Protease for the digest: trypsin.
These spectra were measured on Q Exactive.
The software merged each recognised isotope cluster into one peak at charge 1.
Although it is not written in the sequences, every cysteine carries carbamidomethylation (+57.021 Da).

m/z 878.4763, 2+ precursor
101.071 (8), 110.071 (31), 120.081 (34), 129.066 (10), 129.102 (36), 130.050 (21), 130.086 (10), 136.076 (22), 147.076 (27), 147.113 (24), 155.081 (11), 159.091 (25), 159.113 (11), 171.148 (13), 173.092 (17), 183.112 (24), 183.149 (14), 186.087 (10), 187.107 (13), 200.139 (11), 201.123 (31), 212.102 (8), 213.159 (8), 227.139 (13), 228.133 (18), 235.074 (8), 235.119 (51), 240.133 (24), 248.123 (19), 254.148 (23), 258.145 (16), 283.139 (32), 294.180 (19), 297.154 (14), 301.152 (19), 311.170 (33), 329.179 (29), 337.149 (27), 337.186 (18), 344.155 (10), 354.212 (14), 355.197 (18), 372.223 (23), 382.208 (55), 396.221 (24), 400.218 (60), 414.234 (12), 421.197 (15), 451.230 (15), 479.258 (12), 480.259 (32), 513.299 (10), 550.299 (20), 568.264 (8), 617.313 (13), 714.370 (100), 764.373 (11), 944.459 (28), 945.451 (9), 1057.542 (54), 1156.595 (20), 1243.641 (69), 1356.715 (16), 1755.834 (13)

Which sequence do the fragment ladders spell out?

Converting the precursor at m/z 878.4763 (2+) to neutral mass gives 1754.938 Da.

Stepping through the y ions from the C-terminus, beginning from water plus a proton (19.018):
y1 147.113: +128.095 = K
y2 294.180: +147.067 = F
y3 480.259: +186.079 = W
y4 617.313: +137.054 = H
y5 714.370: +97.057 = P
y7 944.459: +230.089 = a gap, perhaps E + T, or M + V
y8 1057.542: +113.083 = L/I
y ion 1243.641: +186.099 = a gap, perhaps W, or S + V
y ion 1356.715: +113.074 = L/I
Beyond the last y ion, up to the whole peptide (MH+): 399.23 = residues left unassigned

The b ladder begins at 1.007 (a proton) and is read from the N-terminus:
b ion 129.066: +128.059 = a gap, perhaps Q, or A + G
b ion 228.133: +99.067 = V
b ion 329.179: +101.046 = T
b ion 400.218: +71.039 = A
b ion 513.299: +113.081 = L/I

Partial sequence: [128.059]VTAL[186.099]L[230.089]PHWFK. L = Leu or Ile.

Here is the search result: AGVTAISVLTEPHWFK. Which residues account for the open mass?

128.059 Da is AG, whose residues add up to 128.059.
186.099 Da is SV, whose residues add up to 186.100.
230.089 Da is TE, whose residues add up to 230.090.
Whole peptide: calculated 1754.936 Da, measured 1754.938.

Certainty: 99%
Fragment assignments: 147.113: y1+, 294.180: y2+, 480.259: y3+, 617.313: y4+, 714.370: y5+, 944.459: y7+, 1057.542: y8+, 1243.641: y10+, 1356.715: y11+, 129.066: b2+, 228.133: b3+, 329.179: b4+, 400.218: b5+, 513.299: b6+, 129.102: y1-H2O+, 130.086: y1-NH3+, 311.170: b4-H2O+, 382.208: b5-H2O+, 101.071: a2+, 200.139: a3+, 372.223: a5+, 155.081: internal TA-H2O, 159.113: internal SV-CO, 173.092: internal TA, 183.112: internal VT-H2O, 187.107: internal SV, 201.123: internal VT, 213.159: internal VL, 235.119: internal PH, 240.133: internal GVT-H2O, 258.145: internal GVT, 421.197: internal PHW, 568.264: internal PHWF, 110.071: imm. H, 120.081: imm. F, 159.091: imm. W